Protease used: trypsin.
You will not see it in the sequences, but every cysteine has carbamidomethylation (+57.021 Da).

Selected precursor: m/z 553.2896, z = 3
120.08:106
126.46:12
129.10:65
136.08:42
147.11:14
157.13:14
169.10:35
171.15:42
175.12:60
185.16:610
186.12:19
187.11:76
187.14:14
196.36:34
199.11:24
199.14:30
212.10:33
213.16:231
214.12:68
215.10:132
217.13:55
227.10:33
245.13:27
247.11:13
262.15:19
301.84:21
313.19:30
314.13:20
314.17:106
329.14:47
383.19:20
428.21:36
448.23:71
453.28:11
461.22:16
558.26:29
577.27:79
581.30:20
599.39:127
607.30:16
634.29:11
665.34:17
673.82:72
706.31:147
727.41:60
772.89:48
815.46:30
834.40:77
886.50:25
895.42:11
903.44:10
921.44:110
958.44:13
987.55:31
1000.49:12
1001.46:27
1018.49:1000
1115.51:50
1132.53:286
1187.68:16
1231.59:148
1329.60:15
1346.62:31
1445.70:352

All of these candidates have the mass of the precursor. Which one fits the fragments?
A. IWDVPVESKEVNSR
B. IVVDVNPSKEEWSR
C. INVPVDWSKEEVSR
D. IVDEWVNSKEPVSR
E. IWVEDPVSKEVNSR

B fits best. Matched b and y ions: 3 for A, 16 for B, 3 for C, 5 for D and 3 for E.

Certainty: 99%
Identified fragments: [(171.15, "internal VV-CO"), (175.12, "y1"), (185.16, "a2"), (186.12, "internal VN-CO"), (187.11, "internal VD-CO"), (199.14, "internal VV"), (212.10, "internal NP"), (213.16, "b2"), (214.12, "internal VN"), (215.10, "internal VD"), (245.13, "y2-NH3"), (262.15, "y2"), (313.19, "internal PSK"), (314.17, "internal VVD"), (329.14, "internal DVN"), (428.21, "internal VDVN"), (448.23, "y3"), (461.22, "y7++"), (558.26, "y9-NH3++"), (577.27, "y4"), (607.30, "y10-H2O++"), (673.82, "y11++"), (706.31, "y5"), (772.89, "y13++"), (834.40, "y6"), (903.44, "y7-H2O"), (921.44, "y7"), (1000.49, "y8-H2O"), (1001.46, "y8-NH3"), (1018.49, "y8"), (1115.51, "y9-NH3"), (1132.53, "y9"), (1231.59, "y10"), (1329.60, "y11-NH3"), (1346.62, "y11"), (1445.70, "y12")]